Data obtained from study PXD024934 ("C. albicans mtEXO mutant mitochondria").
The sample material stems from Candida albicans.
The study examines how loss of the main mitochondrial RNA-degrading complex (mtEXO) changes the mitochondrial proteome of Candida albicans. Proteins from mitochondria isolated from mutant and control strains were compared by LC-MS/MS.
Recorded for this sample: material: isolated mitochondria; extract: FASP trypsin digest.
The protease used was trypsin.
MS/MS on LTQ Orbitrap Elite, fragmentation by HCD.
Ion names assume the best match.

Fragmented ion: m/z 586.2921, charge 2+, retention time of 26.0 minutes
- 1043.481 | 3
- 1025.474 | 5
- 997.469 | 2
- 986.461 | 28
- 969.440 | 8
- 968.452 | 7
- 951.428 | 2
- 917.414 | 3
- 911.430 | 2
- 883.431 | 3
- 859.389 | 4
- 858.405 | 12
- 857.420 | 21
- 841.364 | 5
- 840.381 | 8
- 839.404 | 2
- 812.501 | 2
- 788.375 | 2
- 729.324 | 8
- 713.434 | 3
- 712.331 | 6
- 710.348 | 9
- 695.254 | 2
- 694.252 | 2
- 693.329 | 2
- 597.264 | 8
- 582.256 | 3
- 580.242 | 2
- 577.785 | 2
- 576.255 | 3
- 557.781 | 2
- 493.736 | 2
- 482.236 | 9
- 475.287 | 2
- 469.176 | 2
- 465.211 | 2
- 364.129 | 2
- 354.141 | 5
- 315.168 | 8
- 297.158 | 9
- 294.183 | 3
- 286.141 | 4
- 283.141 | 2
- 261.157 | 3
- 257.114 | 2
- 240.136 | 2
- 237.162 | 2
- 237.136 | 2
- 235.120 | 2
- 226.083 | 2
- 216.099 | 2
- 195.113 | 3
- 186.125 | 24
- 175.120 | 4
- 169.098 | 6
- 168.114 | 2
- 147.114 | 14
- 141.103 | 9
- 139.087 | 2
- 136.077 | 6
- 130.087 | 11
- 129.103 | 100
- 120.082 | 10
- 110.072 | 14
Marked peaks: y1 at 147.114; y2 at 261.157; y5 at 597.264; y6 at 710.348; y7 at 857.420; y8 at 986.461; y8++ at 493.736; y9++ at 557.781; b2 at 186.125; b3 at 315.168; b6 at 712.331; b8 at 911.430; b9 at 1025.474; y1-H2O at 129.103; y1-NH3 at 130.087; y5-NH3 at 580.242; y6-NH3 at 693.329; y7-H2O at 839.404; y8-H2O at 968.452; y8-NH3 at 969.440; b2-H2O at 168.114; b2-NH3 at 169.098; b3-H2O at 297.158; a8 at 883.431; precursor-NH3++ at 577.785; Imm-F at 120.082
Proposed peptide: GKEFIDQANK plus a sodium ion in place of a proton (+21.982 Da), site not determined
P(correct): 90%
Also possible: nothing close
Species: Candida albicans